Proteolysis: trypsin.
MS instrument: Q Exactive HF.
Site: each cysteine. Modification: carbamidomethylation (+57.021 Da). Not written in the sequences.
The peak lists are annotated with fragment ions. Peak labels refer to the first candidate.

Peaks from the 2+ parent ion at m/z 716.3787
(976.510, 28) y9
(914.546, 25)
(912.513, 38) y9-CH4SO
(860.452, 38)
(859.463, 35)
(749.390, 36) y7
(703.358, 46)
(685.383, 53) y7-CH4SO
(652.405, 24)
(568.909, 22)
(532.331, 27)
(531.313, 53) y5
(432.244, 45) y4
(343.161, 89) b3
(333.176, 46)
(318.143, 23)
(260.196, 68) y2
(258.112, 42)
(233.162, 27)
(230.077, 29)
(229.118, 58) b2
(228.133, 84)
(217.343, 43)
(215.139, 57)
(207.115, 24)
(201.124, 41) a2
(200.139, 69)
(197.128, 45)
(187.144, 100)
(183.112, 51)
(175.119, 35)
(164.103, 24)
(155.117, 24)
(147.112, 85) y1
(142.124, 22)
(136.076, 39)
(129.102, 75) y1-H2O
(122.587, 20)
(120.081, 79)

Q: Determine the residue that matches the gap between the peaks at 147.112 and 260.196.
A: Delta = 113.084; match: leucine or isoleucine (L/I) (residue mass 113.084).

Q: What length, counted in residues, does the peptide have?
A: It has 13 residues.

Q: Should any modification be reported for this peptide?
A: Yes: oxidation on M8.

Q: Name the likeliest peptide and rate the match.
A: LDNLNIAM(ox)VGDLK
Confidence: 99%

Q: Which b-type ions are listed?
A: b2 and b3.

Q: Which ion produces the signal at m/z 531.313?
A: That's y5 at m/z 531.313, in other words the last 5 residues (VGDLK), charge 1+.

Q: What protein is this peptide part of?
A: Aspartate carbamoyltransferase catalytic subunit (pyrB, B4F2M2, Proteus mirabilis), residues 153 to 165.

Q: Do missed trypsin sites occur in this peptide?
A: No missed cleavages.